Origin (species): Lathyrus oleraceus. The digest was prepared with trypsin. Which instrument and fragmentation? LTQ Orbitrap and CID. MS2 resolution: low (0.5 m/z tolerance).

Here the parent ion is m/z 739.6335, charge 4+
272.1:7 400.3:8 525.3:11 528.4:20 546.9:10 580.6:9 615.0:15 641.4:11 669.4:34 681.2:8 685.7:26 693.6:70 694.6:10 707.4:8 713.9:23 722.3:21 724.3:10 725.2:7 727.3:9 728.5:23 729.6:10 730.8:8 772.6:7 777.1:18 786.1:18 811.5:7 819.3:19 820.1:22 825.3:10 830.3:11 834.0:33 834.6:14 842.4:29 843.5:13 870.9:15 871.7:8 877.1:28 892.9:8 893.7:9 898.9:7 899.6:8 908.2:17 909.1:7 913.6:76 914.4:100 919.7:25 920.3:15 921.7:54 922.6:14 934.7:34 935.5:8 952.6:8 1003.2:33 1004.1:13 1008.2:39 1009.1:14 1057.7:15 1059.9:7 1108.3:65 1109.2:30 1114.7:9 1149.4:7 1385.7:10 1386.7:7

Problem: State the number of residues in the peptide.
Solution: A total of 26 residues.

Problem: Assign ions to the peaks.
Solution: 693.6 is y12++; 1108.3 is y19++; 921.7 is y16++; 1008.2 is b18++; 669.4 is y17+++; 934.7 is b17++; 1003.2 is y17++; 834.0 is y22+++; 842.4 is y7; 877.1 is y23+++; 919.7 is y24+++; 728.5 is y6 or b13++; 528.4 is y4; 819.3 is y14++; 777.1 is b14-H2O++ or y20+++; 786.1 is b14++; 1057.7 is b19++; 615.0 is y16+++; 834.6 is b15++; 843.5 is y7 M+1; 641.4 is y5; 546.9 is y14+++; 1385.7 is y12; 825.3 is b15-H2O++ or y7-NH3; 580.6 is y10++; 1114.7 is b10 or b20++; 892.9 is y15++; 400.3 is y3; 1149.4 is b21-H2O++; 1059.9 is y18++; 1386.7 is y12 M+1; 272.1 is y2; 772.6 is b21+++; 898.9 is b16++

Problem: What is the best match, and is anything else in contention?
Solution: AKQEGNLPLYGFHDPEAFVNSIQKPR [99%]